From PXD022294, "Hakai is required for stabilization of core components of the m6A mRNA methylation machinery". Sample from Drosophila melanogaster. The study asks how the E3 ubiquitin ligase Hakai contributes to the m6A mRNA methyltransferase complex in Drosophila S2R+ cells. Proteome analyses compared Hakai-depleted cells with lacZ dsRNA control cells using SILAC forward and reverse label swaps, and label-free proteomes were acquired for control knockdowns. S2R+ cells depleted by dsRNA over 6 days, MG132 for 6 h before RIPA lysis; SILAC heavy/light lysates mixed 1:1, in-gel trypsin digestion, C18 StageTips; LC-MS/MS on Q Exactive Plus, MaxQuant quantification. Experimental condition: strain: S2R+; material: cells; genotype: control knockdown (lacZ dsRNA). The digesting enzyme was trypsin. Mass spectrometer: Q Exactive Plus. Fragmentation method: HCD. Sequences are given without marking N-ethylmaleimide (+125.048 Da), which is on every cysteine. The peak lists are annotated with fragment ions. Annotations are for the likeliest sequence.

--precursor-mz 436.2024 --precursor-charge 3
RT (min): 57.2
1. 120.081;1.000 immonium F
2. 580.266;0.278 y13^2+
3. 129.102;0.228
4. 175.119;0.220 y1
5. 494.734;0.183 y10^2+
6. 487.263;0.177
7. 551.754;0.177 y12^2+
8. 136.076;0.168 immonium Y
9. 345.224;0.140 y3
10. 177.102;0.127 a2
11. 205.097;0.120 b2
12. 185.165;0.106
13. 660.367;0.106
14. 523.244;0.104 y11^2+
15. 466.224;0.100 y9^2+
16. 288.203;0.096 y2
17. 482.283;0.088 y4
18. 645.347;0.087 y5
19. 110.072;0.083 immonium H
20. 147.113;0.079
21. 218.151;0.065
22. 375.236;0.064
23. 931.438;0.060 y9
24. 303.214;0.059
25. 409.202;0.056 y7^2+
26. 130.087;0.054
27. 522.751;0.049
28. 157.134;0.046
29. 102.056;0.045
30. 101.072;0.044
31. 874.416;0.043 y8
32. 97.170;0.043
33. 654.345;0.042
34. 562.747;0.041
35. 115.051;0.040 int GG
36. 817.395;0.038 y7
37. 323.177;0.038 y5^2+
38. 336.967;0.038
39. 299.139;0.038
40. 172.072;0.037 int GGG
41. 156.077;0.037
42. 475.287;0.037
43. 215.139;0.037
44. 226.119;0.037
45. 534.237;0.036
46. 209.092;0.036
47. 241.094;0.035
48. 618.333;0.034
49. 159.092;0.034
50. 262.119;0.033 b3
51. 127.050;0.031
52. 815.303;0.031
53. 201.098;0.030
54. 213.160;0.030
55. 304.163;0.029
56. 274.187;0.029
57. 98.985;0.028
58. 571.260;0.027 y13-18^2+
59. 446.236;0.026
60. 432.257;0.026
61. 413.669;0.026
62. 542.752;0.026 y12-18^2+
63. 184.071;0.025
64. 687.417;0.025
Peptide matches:
  FGGGGGGGDYHGIR - 99%
Mods: none | Chemical formula: C56H79N19O18 | Monoisotopic mass: 1305.5850 Da | Mass error: +0.2 ppm | Intensity explained: 63% | Backbone bonds with an ion: 12 of 13 | Protein match: ATP-dependent RNA helicase p62 (Rm62, P19109) | Species: Drosophila melanogaster